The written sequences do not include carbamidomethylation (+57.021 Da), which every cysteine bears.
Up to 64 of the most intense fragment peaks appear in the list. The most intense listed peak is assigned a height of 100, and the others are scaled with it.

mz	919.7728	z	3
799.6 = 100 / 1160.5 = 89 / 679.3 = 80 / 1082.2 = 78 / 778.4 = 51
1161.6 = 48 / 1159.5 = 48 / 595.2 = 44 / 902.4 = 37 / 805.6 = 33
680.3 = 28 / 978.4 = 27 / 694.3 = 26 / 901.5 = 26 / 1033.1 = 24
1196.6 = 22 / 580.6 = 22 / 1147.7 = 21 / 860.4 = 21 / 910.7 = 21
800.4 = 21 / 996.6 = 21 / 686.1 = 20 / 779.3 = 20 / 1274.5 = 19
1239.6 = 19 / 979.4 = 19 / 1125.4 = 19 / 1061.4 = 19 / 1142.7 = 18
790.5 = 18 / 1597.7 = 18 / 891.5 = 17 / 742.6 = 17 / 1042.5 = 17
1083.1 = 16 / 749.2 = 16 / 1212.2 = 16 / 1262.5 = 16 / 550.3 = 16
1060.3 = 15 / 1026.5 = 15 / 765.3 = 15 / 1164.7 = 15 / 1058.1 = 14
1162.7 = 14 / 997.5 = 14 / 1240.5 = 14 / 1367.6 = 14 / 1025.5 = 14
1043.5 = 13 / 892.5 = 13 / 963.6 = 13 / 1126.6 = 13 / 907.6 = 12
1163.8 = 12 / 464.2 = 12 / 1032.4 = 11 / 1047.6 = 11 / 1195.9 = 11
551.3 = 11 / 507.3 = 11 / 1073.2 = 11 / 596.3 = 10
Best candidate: NIPHALTNEGIPIIYDCAAVMECR
Assignment confidence: 90%
Other possibilities: none found
Modified residues: only the fixed ones | Molecular formula: C118H189N33O37S3 | Calculated mass: 2756.3084 Da | Error: -4.3 ppm | Share of listed intensity explained: 43% | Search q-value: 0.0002 | Order taken from the database: N1-I11, P12-I13, Y15-A18, C23-R24
Fragment matches:
464.2,y3+
595.2,y4+
694.3,y5+
765.3,y6+
1274.5,y10+
1597.7,y13+
799.6,y13++
1160.5,b11+
686.1,b13++
742.6,b14++
1032.4,b19++
1082.2,b20++
1147.7,b21++
1212.2,b22++
978.4,y8-H2O+
1239.6,b12-H2O+
1073.2,b20-H2O++
1047.6,b10+ or y18-H2O++
596.3,y4+ 13C
979.4,y8-H2O+ 13C
1161.6,b11+ 13C
1240.5,b12-H2O+ 13C

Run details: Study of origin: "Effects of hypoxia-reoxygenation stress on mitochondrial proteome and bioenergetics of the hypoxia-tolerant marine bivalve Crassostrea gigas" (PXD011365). Organism: Magallana gigas. Proteolytic enzyme: trypsin. MS2 resolution: low (0.5 m/z tolerance).